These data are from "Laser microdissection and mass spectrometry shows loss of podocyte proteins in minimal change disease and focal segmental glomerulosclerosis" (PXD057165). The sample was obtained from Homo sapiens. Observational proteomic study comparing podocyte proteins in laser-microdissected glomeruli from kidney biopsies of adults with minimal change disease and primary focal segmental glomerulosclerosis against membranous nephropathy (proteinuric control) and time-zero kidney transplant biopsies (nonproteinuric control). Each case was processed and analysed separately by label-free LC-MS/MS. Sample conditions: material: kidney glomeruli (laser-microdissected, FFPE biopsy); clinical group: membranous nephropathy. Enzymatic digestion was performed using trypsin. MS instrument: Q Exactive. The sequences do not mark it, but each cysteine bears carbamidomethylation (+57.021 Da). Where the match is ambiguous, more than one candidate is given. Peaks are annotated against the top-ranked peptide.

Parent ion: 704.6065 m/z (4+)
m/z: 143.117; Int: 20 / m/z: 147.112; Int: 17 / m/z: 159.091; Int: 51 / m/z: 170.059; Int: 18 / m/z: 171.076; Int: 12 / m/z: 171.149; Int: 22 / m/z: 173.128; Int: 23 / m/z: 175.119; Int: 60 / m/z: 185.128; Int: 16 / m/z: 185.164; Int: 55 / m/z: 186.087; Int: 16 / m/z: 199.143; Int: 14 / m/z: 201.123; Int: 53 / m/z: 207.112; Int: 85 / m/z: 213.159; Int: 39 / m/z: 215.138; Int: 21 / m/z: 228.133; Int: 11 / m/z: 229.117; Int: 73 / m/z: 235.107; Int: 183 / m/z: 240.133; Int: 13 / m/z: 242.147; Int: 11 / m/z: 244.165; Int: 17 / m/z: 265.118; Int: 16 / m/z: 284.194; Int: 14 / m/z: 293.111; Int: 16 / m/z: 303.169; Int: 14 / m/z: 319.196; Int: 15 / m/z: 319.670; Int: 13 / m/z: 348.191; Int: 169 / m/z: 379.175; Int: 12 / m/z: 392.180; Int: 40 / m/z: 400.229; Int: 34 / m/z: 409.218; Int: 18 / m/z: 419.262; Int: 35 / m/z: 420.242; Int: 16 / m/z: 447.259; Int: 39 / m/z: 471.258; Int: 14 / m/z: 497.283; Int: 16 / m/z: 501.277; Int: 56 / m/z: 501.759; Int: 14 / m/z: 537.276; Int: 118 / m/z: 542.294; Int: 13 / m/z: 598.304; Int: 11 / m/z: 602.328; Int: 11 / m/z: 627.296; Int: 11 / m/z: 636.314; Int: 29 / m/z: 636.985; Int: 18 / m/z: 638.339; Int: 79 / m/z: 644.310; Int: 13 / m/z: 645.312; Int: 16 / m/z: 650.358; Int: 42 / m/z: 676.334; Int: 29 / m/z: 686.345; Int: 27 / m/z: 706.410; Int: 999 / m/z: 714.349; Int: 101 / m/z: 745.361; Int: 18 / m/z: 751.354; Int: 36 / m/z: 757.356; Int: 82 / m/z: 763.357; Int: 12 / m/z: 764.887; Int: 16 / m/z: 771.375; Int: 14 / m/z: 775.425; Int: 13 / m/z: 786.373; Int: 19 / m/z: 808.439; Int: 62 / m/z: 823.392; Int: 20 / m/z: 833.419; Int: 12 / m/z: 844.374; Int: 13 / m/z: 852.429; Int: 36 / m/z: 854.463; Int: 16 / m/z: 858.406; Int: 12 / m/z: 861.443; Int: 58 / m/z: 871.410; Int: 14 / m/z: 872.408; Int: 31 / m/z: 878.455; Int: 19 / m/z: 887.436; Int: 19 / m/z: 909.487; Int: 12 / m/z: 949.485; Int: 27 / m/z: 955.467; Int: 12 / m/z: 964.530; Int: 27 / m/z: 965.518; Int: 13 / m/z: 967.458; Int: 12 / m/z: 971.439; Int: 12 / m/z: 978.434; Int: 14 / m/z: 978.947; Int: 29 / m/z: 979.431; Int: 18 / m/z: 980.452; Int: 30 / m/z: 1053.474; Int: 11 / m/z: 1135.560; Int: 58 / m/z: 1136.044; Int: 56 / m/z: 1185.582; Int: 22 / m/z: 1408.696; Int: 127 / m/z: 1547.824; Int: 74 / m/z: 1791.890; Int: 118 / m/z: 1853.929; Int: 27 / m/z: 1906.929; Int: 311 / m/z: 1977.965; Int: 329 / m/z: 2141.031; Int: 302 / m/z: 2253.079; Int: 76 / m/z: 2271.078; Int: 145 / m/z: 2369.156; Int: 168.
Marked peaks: 175.119 (y1), 400.229 (y3), 501.277 (y4), 638.339 (y5), 319.670 (y5^2+), 808.439 (y7), 964.530 (y9), 1547.824 (y14), 1791.890 (y16), 1906.929 (y17), 636.314 (y17^3+), 1977.965 (y18), 2141.031 (y19), 714.349 (y19^3+), 757.356 (y20^3+), 2369.156 (y21), 235.107 (b2), 348.191 (b3), 447.259 (b4), 207.112 (a2), 419.262 (a4), 171.149 (int. VV-CO), 185.128 (int. AL), 185.164 (int. LV-CO), 199.143 (int. VV), 201.123 (int. VE-CO), 213.159 (int. LV), 228.133 (int. GVA), 229.117 (int. VE), 265.118 (int. EY-CO), 284.194 (int. ALV), 293.111 (int. EY), 392.180 (int. VEY), 409.218 (int. AVHT)
Hits: {"YALVVEYAN[+0.9840]EDARQEVGVAVHTPQR": "good, 90%"}
Chemical formula: C123H191N35O41 | Bonds covered: 15 of 24 | Protein: Laminin subunit alpha-5 (LAMA5, O15230) | Residues: 1109-1133 | Precursor neutral mass: 2814.397 Da | Residues the ladder does not order: Y1-A2, E10-D11, A12-V16, G17-V18, A19-V20, P23-Q24